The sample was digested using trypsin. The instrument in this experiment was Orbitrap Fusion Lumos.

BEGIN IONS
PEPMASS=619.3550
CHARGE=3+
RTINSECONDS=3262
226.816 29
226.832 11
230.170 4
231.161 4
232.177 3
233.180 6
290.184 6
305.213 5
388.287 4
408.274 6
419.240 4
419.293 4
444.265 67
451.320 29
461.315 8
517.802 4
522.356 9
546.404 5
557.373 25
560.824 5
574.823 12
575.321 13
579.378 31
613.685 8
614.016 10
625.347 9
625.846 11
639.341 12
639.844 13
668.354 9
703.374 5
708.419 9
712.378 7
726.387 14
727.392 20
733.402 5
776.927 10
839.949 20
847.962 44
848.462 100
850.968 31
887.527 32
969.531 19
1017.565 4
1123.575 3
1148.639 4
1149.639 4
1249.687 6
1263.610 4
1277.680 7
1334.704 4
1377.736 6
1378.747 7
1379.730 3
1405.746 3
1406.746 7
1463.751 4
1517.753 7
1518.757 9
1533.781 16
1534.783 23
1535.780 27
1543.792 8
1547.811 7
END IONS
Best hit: (+304.21)-RLPTDFNEGAK(+304.21) (firm)
Mods: a TMTpro tag on the N-terminus and a TMTpro tag on K11 | Chemical formula: C70[13C]14H136N18[15N]4O24 | Calculated mass: 1855.0449 Da | Precursor error: -0.9 ppm
Ion assignments: 231.161 [b(1)++] | 305.213 [cleaved tag] | 444.265 [b(5)++] | 451.320 [y(1)] | 461.315 [b(1)] | 517.802 [b(6)++] | 522.356 [y(2)] | 546.404 [a(2)] | 557.373 [b(2)-NH3] | 574.823 [b(7)++] | 575.321 [b(7)++ iso1] | 579.378 [y(3)] | 613.685 [parent-NH3+++] | 614.016 [parent-NH3+++ iso1] | 639.341 [b(8)++] | 639.844 [b(8)++ iso1] | 703.374 [b(10)++] | 708.419 [y(4)] | 887.527 [b(5)] | 969.531 [y(6)] | 1017.565 [b(6)-NH3] | 1148.639 [b(7)] | 1149.639 [b(7) iso1] | 1249.687 [a(8)] | 1277.680 [b(8)] | 1334.704 [b(9)] | 1377.736 [y(10)-H2O] | 1378.747 [y(10)-H2O iso1] | 1405.746 [b(10)]